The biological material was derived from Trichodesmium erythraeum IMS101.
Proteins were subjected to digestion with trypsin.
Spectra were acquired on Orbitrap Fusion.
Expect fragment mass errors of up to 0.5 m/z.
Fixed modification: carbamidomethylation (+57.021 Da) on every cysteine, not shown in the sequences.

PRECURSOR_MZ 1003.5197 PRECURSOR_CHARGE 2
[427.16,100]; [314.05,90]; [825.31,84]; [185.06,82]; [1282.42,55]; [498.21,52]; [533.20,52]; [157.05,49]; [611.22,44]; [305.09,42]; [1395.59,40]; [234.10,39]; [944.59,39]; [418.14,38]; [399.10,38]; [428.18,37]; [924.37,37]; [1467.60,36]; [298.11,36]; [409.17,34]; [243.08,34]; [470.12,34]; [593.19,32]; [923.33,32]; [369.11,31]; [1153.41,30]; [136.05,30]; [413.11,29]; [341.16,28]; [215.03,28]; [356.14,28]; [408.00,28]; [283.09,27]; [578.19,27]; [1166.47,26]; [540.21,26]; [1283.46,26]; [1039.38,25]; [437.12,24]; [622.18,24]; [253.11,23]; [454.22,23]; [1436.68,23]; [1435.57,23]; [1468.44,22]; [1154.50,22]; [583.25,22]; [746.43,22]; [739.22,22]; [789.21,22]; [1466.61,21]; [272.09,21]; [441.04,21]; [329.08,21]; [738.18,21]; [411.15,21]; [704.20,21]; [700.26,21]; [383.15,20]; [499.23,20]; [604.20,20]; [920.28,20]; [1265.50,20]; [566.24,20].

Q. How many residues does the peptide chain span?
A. It has 18 residues.

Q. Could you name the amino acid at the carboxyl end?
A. Lysine (K)

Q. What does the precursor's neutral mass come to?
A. It comes to 2005.025 Da, via (m/z − 1.00728) × 2.

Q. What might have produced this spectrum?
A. IALELALENDVYEDIASK (0.99)

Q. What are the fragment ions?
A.
427.16	b_4
825.31	y_7
185.06	b_2
1282.42	y_11
533.20	y_5
157.05	a_2
611.22	b_6
305.09	y_3
1395.59	y_12
234.10	y_2
418.14	y_4
428.18	b_4 13C
924.37	y_8
298.11	b_3
409.17	b_4-H2O
593.19	b_6-H2O
1153.41	y_10
136.05	imm Y
540.21	b_5
1283.46	y_11 13C
1039.38	y_9
1154.50	y_10 13C
583.25	a_6
1466.61	y_13
1265.50	y_11-NH3

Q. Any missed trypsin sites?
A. There are none.

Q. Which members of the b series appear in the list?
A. b2, b3, b4, b5 and b6.

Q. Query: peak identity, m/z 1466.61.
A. It is y_13 at m/z 1466.61: the last 13 residues (ALENDVYEDIASK), charge 1+.